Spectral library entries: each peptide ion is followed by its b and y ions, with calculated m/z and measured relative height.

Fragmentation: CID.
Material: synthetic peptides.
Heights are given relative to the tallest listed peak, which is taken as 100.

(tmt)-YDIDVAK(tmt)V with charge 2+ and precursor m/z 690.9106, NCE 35
<pre>
- 988.588 (24) = y7
- 906.477 (14) = b6
- 873.561 (62) = y6
- 835.440 (19) = b5
- 760.477 (29) = y5
- 736.371 (100) = b4
- 645.450 (90) = y4
- 632.371 (81) = b7 2+
- 621.345 (14) = b3
- 546.381 (29) = y3
- 508.260 (86) = b2
- 475.344 (19) = y2
- 393.234 (14) = b1
</pre>

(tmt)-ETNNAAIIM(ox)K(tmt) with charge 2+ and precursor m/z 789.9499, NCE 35
<pre>
- 1220.687 (15) = y9
- 1203.624 (11) = b9
- 1119.639 (6) = y8
- 1056.589 (32) = b8
- 1005.596 (6) = y7
- 943.505 (41) = b7
- 891.553 (10) = y6
- 830.421 (31) = b6
- 820.516 (18) = y5
- 749.479 (100) = y4
- 688.346 (18) = b4
- 636.395 (26) = y3
- 610.847 (3) = y9 2+
- 574.303 (15) = b3
- 560.323 (2) = y8 2+
- 523.311 (19) = y2
- 460.260 (14) = b2
- 376.276 (22) = y1
- 359.213 (19) = b1
</pre>

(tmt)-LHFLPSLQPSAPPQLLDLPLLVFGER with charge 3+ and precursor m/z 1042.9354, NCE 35
<pre>
- 1962.106 (1) = y18
- 1706.984 (11) = y15
- 1609.931 (3) = y14
- 1517.868 (1) = b12
- 1476.844 (1) = b25 2+
- 1420.815 (31) = b11
- 1412.322 (2) = b24 2+
- 1392.776 (1) = y25 2+
- 1384.820 (5) = y12
- 1349.778 (2) = b10
- 1324.247 (1) = y24 2+
- 1310.277 (10) = b22 2+
- 1271.736 (6) = y11
- 1260.743 (6) = b21 2+
- 1204.201 (2) = b20 2+
- 1194.170 (4) = y22 2+
- 1165.693 (22) = b8
- 1158.652 (8) = y10
- 1147.659 (2) = b19 2+
- 1102.128 (1) = y20 2+
- 1099.133 (15) = b18 2+
- 985.077 (7) = b16 2+
- 981.557 (38) = y18 2+
- 933.030 (3) = y17 2+
- 930.541 (16) = y8
- 928.535 (10) = b15 2+
- 924.550 (2) = b6
- 889.514 (4) = y16 2+
- 871.993 (3) = b14 2+
- 853.996 (100) = y15 2+
- 837.518 (1) = b5
- 833.488 (3) = y7
- 805.469 (3) = y14 2+
- 759.438 (4) = b12 2+
- 740.466 (12) = b4
- 720.404 (2) = y6
- 710.911 (8) = b11 2+
- 675.393 (2) = b10 2+
- 631.877 (1) = b9 2+
- 627.382 (3) = b3
- 607.320 (4) = y5
- 583.350 (10) = b8 2+
- 519.321 (3) = b7 2+
- 508.251 (4) = y4
- 480.313 (2) = b2
- 465.774 (1) = y8 2+
- 462.779 (4) = b6 2+
- 370.736 (1) = b4 2+
- 343.254 (1) = b1
</pre>

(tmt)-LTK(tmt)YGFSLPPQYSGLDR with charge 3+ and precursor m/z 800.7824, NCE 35
<pre>
- 1599.780 (1) = y14
- 1436.717 (2) = y13
- 1379.695 (2) = y12
- 1368.829 (17) = b8
- 1255.745 (4) = b7
- 1232.627 (7) = y11
- 1168.713 (3) = b6
- 1145.595 (6) = y10
- 1113.614 (29) = b16 2+
- 1056.101 (5) = b15 2+
- 1032.511 (69) = y9
- 1029.547 (12) = y16 2+
- 1021.645 (3) = b5
- 999.559 (3) = b14 2+
- 971.048 (5) = b13 2+
- 964.623 (2) = b4
- 935.458 (16) = y8
- 927.532 (7) = b12 2+
- 846.000 (5) = b11 2+
- 838.405 (5) = y7
- 733.445 (9) = b9 2+
- 718.862 (3) = y13 2+
- 710.347 (8) = y6
- 690.351 (2) = y12 2+
- 684.918 (100) = b8 2+
- 628.376 (72) = b7 2+
- 616.817 (1) = y11 2+
- 584.860 (24) = b6 2+
- 573.301 (2) = y10 2+
- 547.283 (4) = y5
- 516.759 (26) = y9 2+
- 511.326 (10) = b5 2+
- 482.815 (7) = b4 2+
- 468.233 (8) = y8 2+
- 460.251 (1) = y4
- 444.302 (2) = b2
- 401.284 (3) = b3 2+
- 343.254 (3) = b1
- 230.629 (4) = y4 2+
</pre>

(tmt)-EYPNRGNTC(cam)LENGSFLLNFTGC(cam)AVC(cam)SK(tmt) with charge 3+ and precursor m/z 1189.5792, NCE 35
<pre>
- 1968.907 (5) = b15
- 1889.945 (10) = y15
- 1821.839 (10) = b14
- 1745.892 (5) = y13
- 1734.807 (5) = b13
- 1677.785 (10) = b12
- 1604.762 (29) = y26 2+
- 1598.823 (14) = y12
- 1596.231 (14) = b26 2+
- 1563.742 (19) = b11
- 1552.715 (14) = b25 2+
- 1523.231 (19) = y25 2+
- 1485.739 (48) = y11
- 1474.704 (10) = y24 2+
- 1472.700 (24) = b24 2+
- 1434.700 (10) = b10
- 1423.165 (14) = b23 2+
- 1417.683 (19) = y23 2+
- 1387.647 (24) = b22 2+
- 1372.655 (57) = y10
- 1339.632 (19) = y22 2+
- 1321.616 (19) = b9
- 1311.122 (10) = y21 2+
- 1307.631 (24) = b21 2+
- 1279.121 (24) = b20 2+
- 1258.612 (57) = y9
- 1254.100 (19) = y20 2+
- 1228.597 (29) = b19 2+
- 1203.576 (10) = y19 2+
- 1161.585 (90) = b8
- 1155.063 (52) = b18 2+
- 1123.561 (33) = y18 2+
- 1111.544 (90) = y8
- 1098.041 (43) = b17 2+
- 1067.019 (19) = y17 2+
- 1060.537 (19) = b7
- 1041.499 (100) = b16 2+
- 1010.496 (76) = y7
- 1002.498 (24) = y16 2+
- 984.957 (86) = b15 2+
- 953.475 (29) = y6
- 946.494 (19) = b6
- 945.476 (14) = y15 2+
- 916.965 (14) = y14 2+
- 911.423 (62) = b14 2+
- 889.473 (14) = b5
- 873.449 (14) = y13 2+
- 867.907 (19) = b13 2+
- 839.396 (29) = b12 2+
- 799.915 (14) = y12 2+
- 793.444 (29) = y5
- 782.375 (24) = b11 2+
- 743.373 (10) = y11 2+
- 733.372 (14) = b4
- 722.407 (29) = y4
- 717.854 (10) = b10 2+
- 686.831 (5) = y10 2+
- 661.311 (10) = b9 2+
- 629.810 (14) = y9 2+
- 623.338 (38) = y3
- 581.296 (5) = b8 2+
- 556.276 (5) = y8 2+
- 530.772 (10) = b7 2+
- 522.276 (10) = b2
- 505.752 (10) = y7 2+
- 473.751 (24) = b6 2+
- 463.308 (19) = y2
- 445.240 (5) = b5 2+
- 376.276 (33) = y1
- 359.213 (5) = b1
</pre>

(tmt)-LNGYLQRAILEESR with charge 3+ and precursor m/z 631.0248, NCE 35
<pre>
- 918.525 (4) = b6
- 858.978 (20) = b13 2+
- 817.441 (14) = y7
- 815.462 (100) = b12 2+
- 790.466 (9) = b5
- 774.910 (15) = y13 2+
- 750.940 (35) = b11 2+
- 746.404 (8) = y6
- 717.889 (1) = y12 2+
- 689.378 (1) = y11 2+
- 686.419 (17) = b10 2+
- 677.382 (14) = b4
- 607.846 (3) = y10 2+
- 573.335 (13) = b8 2+
- 551.304 (2) = y9 2+
- 537.817 (12) = b7 2+
- 520.236 (5) = y4
- 514.319 (5) = b3
- 487.275 (1) = y8 2+
- 457.297 (3) = b2
- 391.194 (12) = y3
- 373.706 (2) = y6 2+
- 343.254 (4) = b1
- 262.151 (54) = y2
</pre>

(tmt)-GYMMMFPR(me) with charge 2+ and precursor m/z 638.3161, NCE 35
<pre>
- 1087.498 (10) = b7
- 990.445 (100) = b6
- 989.441 (15) = y7
- 843.376 (77) = b5
- 826.377 (20) = y6
- 712.336 (41) = b4
- 695.337 (14) = y5
- 581.295 (19) = b3
- 564.296 (9) = y4
- 450.255 (14) = b2
- 433.256 (5) = y3
- 287.192 (8) = b1
- 286.187 (7) = y2
- 189.135 (5) = y1
</pre>

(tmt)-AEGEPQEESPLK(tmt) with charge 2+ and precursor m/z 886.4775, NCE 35
<pre>
- 1471.748 (10) = y11
- 1396.679 (4) = b11
- 1342.705 (18) = y10
- 1285.684 (3) = y9
- 1156.641 (100) = y8
- 1099.510 (58) = b8
- 1059.588 (3) = y7
- 970.468 (30) = b7
- 931.530 (10) = y6
- 841.425 (13) = b6
- 802.487 (24) = y5
- 736.378 (31) = y11 2+
- 713.367 (4) = b5
- 673.445 (88) = y4
- 671.856 (2) = y10 2+
- 643.346 (1) = y9 2+
- 616.314 (92) = b4
- 586.413 (5) = y3
- 578.824 (2) = y8 2+
- 489.360 (2) = y2
- 487.271 (15) = b3
- 466.269 (1) = y6 2+
- 430.250 (25) = b2
- 376.276 (11) = y1
- 301.207 (8) = b1
</pre>

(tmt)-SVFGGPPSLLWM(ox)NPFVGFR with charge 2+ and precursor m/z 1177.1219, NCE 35
<pre>
- 1975.035 (25) = b16
- 1937.973 (25) = y17
- 1790.905 (25) = y16
- 1733.883 (25) = y15
- 1676.862 (75) = y14
- 1631.845 (25) = b13
- 1370.767 (50) = b11
- 1282.640 (25) = y10
- 1184.688 (50) = b10
- 1071.604 (50) = b9
- 983.477 (25) = y8
- 838.935 (25) = y14 2+
- 836.441 (25) = y7
- 722.398 (50) = y6
- 677.382 (100) = b5
- 620.361 (50) = b4
- 563.339 (50) = b3
- 416.271 (25) = b2
</pre>

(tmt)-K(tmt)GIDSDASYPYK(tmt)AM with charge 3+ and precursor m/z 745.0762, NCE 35
<pre>
- 1476.688 (1) = y11
- 1395.752 (6) = b9
- 1361.661 (12) = y10
- 1274.629 (1) = y9
- 1232.689 (5) = b8
- 1159.602 (18) = y8
- 1145.657 (3) = b7
- 1088.565 (8) = y7
- 1074.620 (4) = b6
- 1001.533 (11) = y6
- 872.561 (3) = b4
- 838.469 (100) = y5
- 828.438 (4) = b11 2+
- 698.380 (36) = b9 2+
- 681.334 (2) = y10 2+
- 616.848 (63) = b8 2+
- 587.428 (2) = b1
- 578.353 (10) = y3
- 573.332 (18) = b7 2+
- 537.813 (70) = b6 2+
- 501.270 (6) = y6 2+
- 480.300 (4) = b5 2+
- 436.784 (72) = b4 2+
- 419.738 (14) = y5 2+
- 379.270 (4) = b3 2+
- 322.728 (2) = b2 2+
- 294.218 (2) = b1 2+
</pre>

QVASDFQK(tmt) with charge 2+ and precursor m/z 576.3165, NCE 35
<pre>
- 924.499 (37) = y6
- 853.462 (16) = y5
- 776.357 (14) = b7
- 766.430 (23) = y4
- 651.403 (40) = y3
- 648.299 (9) = b6
- 512.287 (21) = y7 2+
- 504.334 (77) = y2
- 501.230 (12) = b5
- 462.753 (47) = y6 2+
- 427.234 (19) = y5 2+
- 386.203 (5) = b4
- 383.718 (5) = y4 2+
- 376.276 (100) = y1
- 299.171 (7) = b3
- 228.134 (9) = b2
</pre>